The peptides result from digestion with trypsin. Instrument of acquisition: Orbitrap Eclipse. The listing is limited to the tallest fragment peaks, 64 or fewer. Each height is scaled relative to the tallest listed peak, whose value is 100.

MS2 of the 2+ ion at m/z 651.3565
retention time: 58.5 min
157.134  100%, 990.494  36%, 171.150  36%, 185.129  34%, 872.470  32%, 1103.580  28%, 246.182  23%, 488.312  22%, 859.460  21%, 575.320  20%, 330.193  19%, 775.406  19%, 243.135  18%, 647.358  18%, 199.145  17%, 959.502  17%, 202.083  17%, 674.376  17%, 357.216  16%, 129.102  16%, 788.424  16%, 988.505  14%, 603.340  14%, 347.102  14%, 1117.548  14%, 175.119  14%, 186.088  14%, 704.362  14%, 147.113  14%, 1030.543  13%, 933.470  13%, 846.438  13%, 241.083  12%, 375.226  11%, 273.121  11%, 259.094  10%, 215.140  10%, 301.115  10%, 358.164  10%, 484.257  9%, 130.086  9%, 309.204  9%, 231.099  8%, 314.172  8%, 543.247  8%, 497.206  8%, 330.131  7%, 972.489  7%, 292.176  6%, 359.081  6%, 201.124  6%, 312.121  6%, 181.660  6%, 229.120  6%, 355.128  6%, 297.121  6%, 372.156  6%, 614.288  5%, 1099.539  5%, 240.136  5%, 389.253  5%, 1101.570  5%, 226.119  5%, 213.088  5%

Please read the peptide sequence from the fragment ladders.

Since the precursor at m/z 651.3565 has charge 2+, its neutral mass is 1300.698 Da.

y series, read from the C-terminus, beginning at water plus a proton (19.018):
y1 175.119: +156.101 = R
y3 389.253: +214.134 = a gap (could be L/I + T, in either order)
y? 575.320: +186.067 = a gap (could be W, or A + D, or E + G, in either order)
y? 704.362: +129.042 = E
y? 775.406: +71.044 = A
y? 846.438: +71.032 = A
y? 933.470: +87.032 = S
y? 990.494: +57.024 = G
y? 1103.580: +113.086 = L/I
Going from the last y ion to the whole peptide (MH+): 198.13 = maybe V + V

Reading, N- to C-terminus: {198.13}LGSAAE{186.067}{214.134}R (unresolved stretches are given as masses). L stands for leucine or isoleucine, which have the same mass.

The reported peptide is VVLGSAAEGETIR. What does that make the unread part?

The gap of 198.13 is VV, calculated 198.137.
The gap of 186.067 is GE, calculated 186.064.
The gap of 214.134 is TI, calculated 214.132.
Total: 1300.699 Da calculated, 1300.698 Da from the precursor.

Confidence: 0.99
Annotation: [(171.150, "a2"), (175.119, "y1"), (199.145, "b2"), (357.216, "internal VLGS"), (389.253, "y3"), (575.320, "y5"), (704.362, "y6"), (775.406, "y7"), (846.438, "y8"), (933.470, "y9"), (972.489, "y10-18"), (990.494, "y10"), (1103.580, "y11")]